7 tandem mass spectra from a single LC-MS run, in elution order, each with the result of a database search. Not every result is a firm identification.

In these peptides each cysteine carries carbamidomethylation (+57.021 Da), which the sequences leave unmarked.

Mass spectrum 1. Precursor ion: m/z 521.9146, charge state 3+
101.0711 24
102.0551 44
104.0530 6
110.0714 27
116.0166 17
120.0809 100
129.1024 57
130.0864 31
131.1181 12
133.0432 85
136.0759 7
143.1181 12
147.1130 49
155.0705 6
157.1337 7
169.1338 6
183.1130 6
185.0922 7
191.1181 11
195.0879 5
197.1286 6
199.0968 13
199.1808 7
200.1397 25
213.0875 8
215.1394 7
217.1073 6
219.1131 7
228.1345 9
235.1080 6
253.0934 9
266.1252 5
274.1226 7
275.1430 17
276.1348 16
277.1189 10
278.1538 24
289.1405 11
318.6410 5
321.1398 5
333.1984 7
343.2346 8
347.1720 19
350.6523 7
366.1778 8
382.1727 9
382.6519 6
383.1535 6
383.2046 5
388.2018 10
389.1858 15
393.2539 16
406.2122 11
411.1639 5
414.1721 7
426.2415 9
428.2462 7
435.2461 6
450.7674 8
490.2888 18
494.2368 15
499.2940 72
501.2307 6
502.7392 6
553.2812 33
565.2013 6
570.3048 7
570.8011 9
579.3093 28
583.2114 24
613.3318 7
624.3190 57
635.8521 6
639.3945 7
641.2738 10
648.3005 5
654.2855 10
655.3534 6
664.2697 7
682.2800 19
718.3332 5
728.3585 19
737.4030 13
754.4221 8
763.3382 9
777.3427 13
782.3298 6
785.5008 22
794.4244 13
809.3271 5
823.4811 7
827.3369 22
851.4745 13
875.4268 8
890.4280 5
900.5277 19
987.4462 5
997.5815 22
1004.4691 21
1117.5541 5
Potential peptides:
#1 LN(+0.98)HQM(+15.99)EGLAFQMK (98%)
Matched intensity: 41% | Cleavages seen: 10 of 12 | Organism: Mus musculus
Fragment assignments:
120.0809 immonium F
129.1024 y(1)-H2O
624.3190 y(5)
147.1130 y(1)
102.0551 immonium E
553.2812 y(4)
130.0864 y(1)-NH3
110.0714 immonium H
278.1538 y(2)
101.0711 immonium Q
827.3369 b(7)
347.1720 internal AFQ
389.1858 y(3)-NH3
494.2368 b(4)
794.4244 y(7)
737.4030 y(6)
406.2122 y(3)
641.2738 b(5)
388.2018 y(3)-H2O
763.3382 b(7)-CH4SO
366.1778 b(3)
414.1721 b(7)++
104.0530 immonium M
321.1398 b(5)++
809.3271 b(7)-H2O

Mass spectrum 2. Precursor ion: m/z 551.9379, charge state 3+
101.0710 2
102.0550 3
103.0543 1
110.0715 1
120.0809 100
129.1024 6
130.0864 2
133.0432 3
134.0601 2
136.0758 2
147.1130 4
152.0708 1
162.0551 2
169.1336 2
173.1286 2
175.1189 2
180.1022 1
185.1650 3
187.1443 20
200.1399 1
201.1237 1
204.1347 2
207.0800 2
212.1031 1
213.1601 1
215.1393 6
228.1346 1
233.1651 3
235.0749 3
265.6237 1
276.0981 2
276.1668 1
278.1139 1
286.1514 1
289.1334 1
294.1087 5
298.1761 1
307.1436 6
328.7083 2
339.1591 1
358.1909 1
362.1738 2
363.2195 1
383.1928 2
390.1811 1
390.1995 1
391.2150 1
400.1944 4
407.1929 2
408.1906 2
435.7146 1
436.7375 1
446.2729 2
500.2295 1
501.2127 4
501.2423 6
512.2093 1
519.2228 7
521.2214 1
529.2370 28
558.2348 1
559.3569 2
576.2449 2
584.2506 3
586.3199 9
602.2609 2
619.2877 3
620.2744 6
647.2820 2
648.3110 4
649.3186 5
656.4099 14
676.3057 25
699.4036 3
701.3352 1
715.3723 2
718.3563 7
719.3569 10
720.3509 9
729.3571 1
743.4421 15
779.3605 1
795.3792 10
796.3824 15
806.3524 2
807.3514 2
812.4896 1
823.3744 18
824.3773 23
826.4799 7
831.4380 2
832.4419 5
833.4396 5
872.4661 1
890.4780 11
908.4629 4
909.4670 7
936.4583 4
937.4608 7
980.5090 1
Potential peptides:
#1 RENEFFIVT(-18.01)QTCK (45%)
#2 RENEFFIVTQT(-18.01)CK (40%)
The fragments leave the site open.
Organism: Mus musculus
Fragment assignments, taking the likeliest candidate:
120.0809 immonium F
529.2370 b(4)
676.3057 b(5)
823.3744 b(6)
795.3792 a(6)
519.2228 y(4)-NH3
718.3563 y(6)
129.1024 y(1)-H2O
307.1436 y(2)
501.2423 a(4)
908.4629 a(7)
936.4583 b(7)
400.1944 b(3)
648.3110 a(5)
147.1130 y(1)
133.0432 immonium C(cam)
102.0550 immonium E
619.2877 y(5)
185.1650 internal IV-CO
101.0710 immonium Q
408.1906 y(3)
806.3524 b(6)-NH3
602.2609 y(5)-NH3
130.0864 y(1)-NH3
831.4380 y(7)
289.1334 y(2)-H2O
286.1514 b(2)
212.1031 internal T(-18.01)Q
701.3352 y(6)-NH3
390.1811 y(3)-H2O
213.1601 internal IV
512.2093 b(4)-NH3

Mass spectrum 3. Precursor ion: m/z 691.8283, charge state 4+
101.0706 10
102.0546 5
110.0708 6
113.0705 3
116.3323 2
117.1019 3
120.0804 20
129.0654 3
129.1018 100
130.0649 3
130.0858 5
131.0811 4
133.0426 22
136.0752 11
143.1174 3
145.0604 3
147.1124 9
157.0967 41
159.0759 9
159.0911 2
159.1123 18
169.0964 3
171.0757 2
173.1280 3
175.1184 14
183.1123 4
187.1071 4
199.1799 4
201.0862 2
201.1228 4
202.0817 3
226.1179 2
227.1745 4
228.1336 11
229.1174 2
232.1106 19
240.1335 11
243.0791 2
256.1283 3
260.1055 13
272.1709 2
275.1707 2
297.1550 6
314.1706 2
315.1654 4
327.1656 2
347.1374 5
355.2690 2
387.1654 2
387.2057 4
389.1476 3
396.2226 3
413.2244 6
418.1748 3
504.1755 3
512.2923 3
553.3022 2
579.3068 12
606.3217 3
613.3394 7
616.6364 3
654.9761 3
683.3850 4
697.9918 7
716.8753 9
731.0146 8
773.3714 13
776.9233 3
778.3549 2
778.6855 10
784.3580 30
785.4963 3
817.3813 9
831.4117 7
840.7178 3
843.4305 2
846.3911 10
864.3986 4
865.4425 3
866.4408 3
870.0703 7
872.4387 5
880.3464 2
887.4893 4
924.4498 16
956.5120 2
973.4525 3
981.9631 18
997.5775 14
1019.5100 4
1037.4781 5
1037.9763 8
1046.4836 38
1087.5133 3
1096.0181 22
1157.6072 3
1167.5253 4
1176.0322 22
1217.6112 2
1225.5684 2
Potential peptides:
#1 GVASVCVEDWNN(+0.98)RKEFVCTVTHR (70%)
#2 GVASVCVEDWN(+0.98)NRKEFVCTVTHR (25%)
The fragments leave the site open.
Organism: Mus musculus
Fragment assignments, taking the likeliest candidate:
129.1018 a(2)
157.0967 b(2)
1046.4836 y(16)++
784.3580 y(18)+++
1176.0322 y(18)++
133.0426 immonium C(cam)
1096.0181 y(17)++
120.0804 immonium F
232.1106 internal VC-CO
981.9631 y(15)++
159.1123 internal SV-CO
924.4498 y(14)++
175.1184 y(1)
773.3714 y(6)
260.1055 internal VC
228.1336 b(3)
846.3911 y(20)+++
817.3813 y(19)+++
159.0759 internal AS
716.8753 y(11)++
731.0146 y(17)+++
1037.9763 y(16)-NH3++
870.0703 y(21)+++
613.3394 y(5)
697.9918 y(16)+++
831.4117 y(13)++
110.0708 immonium H
297.1550 b(4)-H2O
413.2244 y(3)
872.4387 y(7)
347.1374 internal SVC
1037.4781 y(16)-H2O++
102.0546 immonium E
1019.5100 y(8)
187.1071 internal SV
183.1123 internal TV-H2O
1167.5253 b(20)-H2O++
131.0811 internal AS-CO
864.3986 b(15)-H2O++
315.1654 b(4)
201.1228 internal TV
973.4525 y(15)-NH3++
389.1476 internal CVE
418.1748 internal ASVC
396.2226 b(5)-H2O
512.2923 y(4)
616.6364 y(14)+++
654.9761 y(15)+++
169.0964 internal SV-H2O
504.1755 internal CVED
173.1280 internal TV-CO
1087.5133 y(17)-NH3++
159.0911 immonium W
229.1174 internal VE
1225.5684 y(19)++

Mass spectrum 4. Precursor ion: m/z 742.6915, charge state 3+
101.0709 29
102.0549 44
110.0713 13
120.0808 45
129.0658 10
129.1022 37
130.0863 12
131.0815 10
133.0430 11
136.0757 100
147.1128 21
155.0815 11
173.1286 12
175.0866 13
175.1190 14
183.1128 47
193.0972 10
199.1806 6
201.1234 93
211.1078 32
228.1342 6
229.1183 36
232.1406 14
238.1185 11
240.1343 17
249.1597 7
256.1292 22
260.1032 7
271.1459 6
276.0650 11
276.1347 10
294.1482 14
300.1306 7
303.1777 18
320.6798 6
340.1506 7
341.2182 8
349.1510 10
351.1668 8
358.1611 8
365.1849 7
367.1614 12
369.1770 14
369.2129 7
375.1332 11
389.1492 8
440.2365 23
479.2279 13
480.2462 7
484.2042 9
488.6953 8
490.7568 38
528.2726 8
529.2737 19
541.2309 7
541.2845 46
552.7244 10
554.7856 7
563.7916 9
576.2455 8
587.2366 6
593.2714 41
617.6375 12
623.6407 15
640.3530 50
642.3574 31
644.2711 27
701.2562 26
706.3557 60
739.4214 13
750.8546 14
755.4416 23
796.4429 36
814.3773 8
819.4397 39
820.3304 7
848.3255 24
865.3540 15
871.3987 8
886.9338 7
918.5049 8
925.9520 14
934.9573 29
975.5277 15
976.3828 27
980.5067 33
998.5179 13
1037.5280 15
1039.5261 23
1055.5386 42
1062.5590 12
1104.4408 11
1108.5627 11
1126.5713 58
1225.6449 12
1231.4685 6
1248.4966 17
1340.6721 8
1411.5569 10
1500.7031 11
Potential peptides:
#1 EVEPGTLCDVAGW(+15.99)GVVTHAGR (90%)
Matched intensity: 51% | Cleavages seen: 16 of 20 | Organism: Mus musculus
Fragment assignments:
201.1234 a(2)
1126.5713 y(11)
640.3530 y(6)
541.2845 y(5)
102.0549 a(1)
1055.5386 y(10)
490.7568 y(9)-H2O++
796.4429 y(8)
229.1183 b(2)
980.5067 y(9)-H2O
211.1078 b(2)-H2O
101.0709 internal AG-CO
934.9573 y(18)++
644.2711 internal PGTLCD
440.2365 y(4)
256.1292 internal PGT
303.1777 y(3)
623.6407 y(18)+++
1037.5280 y(10)-H2O
232.1406 y(2)
750.8546 y(14)++
925.9520 y(18)-H2O++
175.1190 y(1)
998.5179 y(9)
739.4214 y(7)
110.0713 immonium H
1225.6449 y(12)
1108.5627 y(11)-H2O
155.0815 internal PG
375.1332 internal CDV
133.0430 immonium C(cam)
1500.7031 y(14)
276.0650 internal CD
238.1185 internal PGT-H2O
129.0658 internal AG
563.7916 y(11)++
1340.6721 y(13)
389.1492 internal LCD
358.1611 b(3)
528.2726 y(10)++
369.2129 internal PGTL
340.1506 b(3)-H2O
260.1032 internal GW(+15.99)
554.7856 y(11)-H2O++
228.1342 internal VAG
271.1459 y(5)++
320.6798 y(6)++

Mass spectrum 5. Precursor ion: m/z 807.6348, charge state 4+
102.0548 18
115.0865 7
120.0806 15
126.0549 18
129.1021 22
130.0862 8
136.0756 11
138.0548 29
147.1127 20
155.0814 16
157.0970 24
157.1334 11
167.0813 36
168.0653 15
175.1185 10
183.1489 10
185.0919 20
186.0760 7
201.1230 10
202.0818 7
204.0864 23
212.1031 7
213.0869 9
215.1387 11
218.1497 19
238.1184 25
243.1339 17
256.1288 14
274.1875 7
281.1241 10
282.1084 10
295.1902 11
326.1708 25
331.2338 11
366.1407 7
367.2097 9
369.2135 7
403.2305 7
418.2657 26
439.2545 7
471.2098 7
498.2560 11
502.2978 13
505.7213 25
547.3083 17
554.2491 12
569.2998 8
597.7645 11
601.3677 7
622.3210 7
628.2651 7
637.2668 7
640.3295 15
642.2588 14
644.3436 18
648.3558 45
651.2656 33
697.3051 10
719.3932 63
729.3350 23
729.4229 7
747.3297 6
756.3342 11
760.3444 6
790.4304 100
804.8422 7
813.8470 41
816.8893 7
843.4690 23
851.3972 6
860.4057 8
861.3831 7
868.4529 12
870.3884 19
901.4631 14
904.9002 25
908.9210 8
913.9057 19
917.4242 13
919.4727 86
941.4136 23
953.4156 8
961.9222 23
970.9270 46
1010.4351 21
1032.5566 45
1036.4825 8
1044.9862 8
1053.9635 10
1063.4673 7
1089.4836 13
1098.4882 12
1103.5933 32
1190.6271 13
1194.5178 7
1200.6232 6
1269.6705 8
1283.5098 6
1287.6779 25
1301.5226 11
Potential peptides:
#1 KTHTTCPDCP(+15.99)SPIDLSNPSALEAATESLAK (70%)
Fragment assignments:
790.4304 y(8)
919.4727 y(9)
719.3932 y(7)
970.9270 b(17)++
1032.5566 y(10)
648.3558 y(6)
813.8470 b(14)++
167.0813 internal SP-H2O
651.2656 b(11)++
1103.5933 y(11)
418.2657 y(4)
1287.6779 y(13)
238.1184 internal PSA-H2O
326.1708 internal PID
904.9002 b(16)-H2O++
157.0970 internal SP-CO
941.4136 b(8)
961.9222 b(17)-H2O++
729.3350 b(6)
129.1021 y(1)-H2O
185.0919 internal SP
147.1127 y(1)
870.3884 b(15)++
913.9057 b(16)++
218.1497 y(2)
102.0548 immonium E
644.3436 y(13)++
243.1339 internal LE
547.3083 y(5)
640.3295 internal PIDLSN
642.2588 b(11)-H2O++
256.1288 internal PSA
901.4631 y(9)-H2O
1089.4836 b(20)-H2O++
1190.6271 y(12)
1098.4882 b(20)++
215.1387 internal LE-CO
1301.5226 b(11)
331.2338 y(3)
756.3342 b(13)++
498.2560 internal PSALE
1053.9635 b(19)-H2O++
201.1230 y(2)-NH3
213.0869 internal PD
367.2097 b(3)
1269.6705 y(13)-H2O
569.2998 b(5)
130.0862 y(1)-NH3
804.8422 b(14)-H2O++
212.1031 internal NP
202.0818 internal SN
439.2545 internal PIDL
861.3831 b(15)-H2O++
471.2098 b(8)++
369.2135 internal PSAL
747.3297 b(13)-H2O++
1283.5098 b(11)-H2O

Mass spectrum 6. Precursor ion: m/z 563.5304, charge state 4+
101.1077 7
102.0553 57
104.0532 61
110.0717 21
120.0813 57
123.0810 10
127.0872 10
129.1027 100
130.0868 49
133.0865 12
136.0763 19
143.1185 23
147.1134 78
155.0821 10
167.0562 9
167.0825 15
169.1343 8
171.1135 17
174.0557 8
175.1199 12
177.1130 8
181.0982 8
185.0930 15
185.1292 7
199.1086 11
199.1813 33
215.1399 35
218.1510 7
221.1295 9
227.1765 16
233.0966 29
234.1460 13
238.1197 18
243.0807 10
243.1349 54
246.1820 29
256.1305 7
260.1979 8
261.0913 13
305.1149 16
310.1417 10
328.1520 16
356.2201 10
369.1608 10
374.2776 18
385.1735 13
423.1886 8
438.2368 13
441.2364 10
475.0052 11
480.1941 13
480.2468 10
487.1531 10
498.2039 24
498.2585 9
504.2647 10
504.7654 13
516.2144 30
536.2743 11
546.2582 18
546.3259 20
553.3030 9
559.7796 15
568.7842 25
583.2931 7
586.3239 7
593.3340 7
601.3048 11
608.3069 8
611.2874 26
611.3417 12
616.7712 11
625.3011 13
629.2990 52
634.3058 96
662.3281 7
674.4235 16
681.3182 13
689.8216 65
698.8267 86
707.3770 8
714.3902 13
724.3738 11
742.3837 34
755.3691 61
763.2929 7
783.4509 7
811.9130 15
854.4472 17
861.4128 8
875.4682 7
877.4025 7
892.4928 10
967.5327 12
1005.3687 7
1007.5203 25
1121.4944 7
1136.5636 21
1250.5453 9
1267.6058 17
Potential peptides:
#1 MGPTELLIEMEDW(+31.99)KGDKVK (90%)
Matched intensity: 73% | Cleavages seen: 13 of 18 | Organism: Mus musculus
Fragment assignments:
129.1027 y(1)-H2O
634.3058 y(10)++
698.8267 y(11)++
147.1134 y(1)
689.8216 y(11)-H2O++
755.3691 y(12)++
104.0532 immonium M
102.0553 immonium E
243.1349 internal EL
629.2990 b(6)
130.0868 y(1)-NH3
215.1399 internal EL-CO
742.3837 b(7)
199.1813 internal LL-CO
516.2144 b(5)
246.1820 y(2)
233.0966 internal EM-CO
611.2874 b(6)-H2O
1007.5203 y(8)
568.7842 y(9)++
498.2039 b(5)-H2O
1136.5636 y(9)
546.3259 y(5)
374.2776 y(3)
238.1197 internal GPT-H2O
171.1135 internal PT-CO
1267.6058 y(10)
674.4235 y(6)
328.1520 internal PTE
227.1765 internal LL
559.7796 y(9)-H2O++
811.9130 y(13)++
438.2368 y(7)-NH3++
625.3011 y(10)-H2O++
385.1735 internal GPTE
261.0913 internal EM
714.3902 a(7)
724.3738 b(7)-H2O
199.1086 internal PT
601.3048 a(6)
155.0821 internal GP
441.2364 internal PTEL
243.0807 internal EM-H2O
310.1417 internal PTE-H2O
356.2201 internal ELL
504.2647 y(8)++
369.1608 b(4)-H2O
892.4928 y(7)
127.0872 internal GP-CO
181.0982 internal PT-H2O
101.1077 immonium K
256.1305 internal GPT
875.4682 y(7)-NH3

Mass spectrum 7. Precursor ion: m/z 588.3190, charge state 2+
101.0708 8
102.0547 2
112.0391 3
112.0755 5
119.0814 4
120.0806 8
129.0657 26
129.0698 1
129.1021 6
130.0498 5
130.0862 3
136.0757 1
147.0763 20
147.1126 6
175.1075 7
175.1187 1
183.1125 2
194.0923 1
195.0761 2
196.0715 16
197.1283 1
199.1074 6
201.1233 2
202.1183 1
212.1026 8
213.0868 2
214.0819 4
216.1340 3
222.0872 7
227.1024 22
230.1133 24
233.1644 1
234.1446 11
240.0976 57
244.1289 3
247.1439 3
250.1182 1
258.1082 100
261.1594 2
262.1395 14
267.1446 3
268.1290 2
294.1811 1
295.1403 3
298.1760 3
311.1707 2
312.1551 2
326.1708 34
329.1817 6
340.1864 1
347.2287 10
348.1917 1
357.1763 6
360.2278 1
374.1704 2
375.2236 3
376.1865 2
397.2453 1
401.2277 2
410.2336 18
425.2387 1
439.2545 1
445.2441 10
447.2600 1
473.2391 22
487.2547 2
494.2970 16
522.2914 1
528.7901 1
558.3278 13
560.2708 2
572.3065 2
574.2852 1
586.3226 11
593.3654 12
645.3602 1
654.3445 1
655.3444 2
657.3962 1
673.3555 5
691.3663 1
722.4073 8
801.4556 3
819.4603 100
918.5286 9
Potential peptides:
#1 (+27.99)-TQVPEVFLSK (85%)
Matched intensity: 74% | Cleavages seen: 9 of 9 | Organism: Mus musculus
Fragment assignments:
258.1082 b(2)
819.4603 y(7)
240.0976 b(2)-H2O
326.1708 internal VPE
230.1133 a(2)
227.1024 internal PE
473.2391 internal PEVF
410.2336 y(7)++
494.2970 y(4)
593.3654 y(5)
586.3226 internal PEVFL
234.1446 y(2)
347.2287 y(3)
918.5286 y(8)
722.4073 y(6)
101.0708 immonium Q
120.0806 immonium F
147.1126 y(1)
129.1021 y(1)-H2O
357.1763 b(3)
329.1817 a(3)
199.1074 internal PE-CO
130.0498 b(1)
673.3555 internal PEVFLS
247.1439 internal VF
216.1340 y(2)-H2O
801.4556 y(7)-H2O
130.0862 y(1)-NH3
102.0547 a(1)
376.1865 internal EVF
183.1125 internal LS-H2O
201.1233 internal LS
401.2277 y(7)-H2O++
261.1594 internal FL
197.1283 internal VP
425.2387 internal VPEV
233.1644 internal FL-CO
360.2278 internal VFL
447.2600 internal VFLS
348.1917 internal FLS

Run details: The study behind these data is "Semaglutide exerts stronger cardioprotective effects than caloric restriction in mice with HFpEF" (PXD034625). Sample source (organism): Mus musculus. Aged female mice were fed a high-fat diet with angiotensin II infusion to model HFpEF, then treated with semaglutide, vehicle or pair feeding, and compared with chow controls. Left ventricle and plasma proteomes were measured. Sample conditions: material: blood plasma. Digested with trypsin. The method of fragmentation was HCD.